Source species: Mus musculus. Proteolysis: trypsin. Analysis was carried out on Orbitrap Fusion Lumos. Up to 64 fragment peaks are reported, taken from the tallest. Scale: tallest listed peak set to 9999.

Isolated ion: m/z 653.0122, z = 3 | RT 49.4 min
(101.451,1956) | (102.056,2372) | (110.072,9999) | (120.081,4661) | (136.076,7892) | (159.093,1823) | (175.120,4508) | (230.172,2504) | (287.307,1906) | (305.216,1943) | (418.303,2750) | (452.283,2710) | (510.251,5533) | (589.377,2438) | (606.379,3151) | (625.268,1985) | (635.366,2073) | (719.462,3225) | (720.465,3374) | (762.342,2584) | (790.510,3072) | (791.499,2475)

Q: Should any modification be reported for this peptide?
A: Yes. Reportable: a TMTpro tag on the N-terminus.

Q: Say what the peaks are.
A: 175.120 = y1, 510.251 = y4, 625.268 = y5, 762.342 = y6, 418.303 = b1, 606.379 = b3, 719.462 = b4, 790.510 = b5, 102.056 = imm. E, 110.072 = imm. H, 120.081 = imm. F, 136.076 = imm. Y, 305.216 = cleaved tag

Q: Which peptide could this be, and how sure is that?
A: [TMTpro]-ITSLAYEIHDGMFR - 99%

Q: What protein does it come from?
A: Membrane-bound glycerophospholipid O-acyltransferase 2 (Mboat2, Q8R3I2), residues 141 to 154.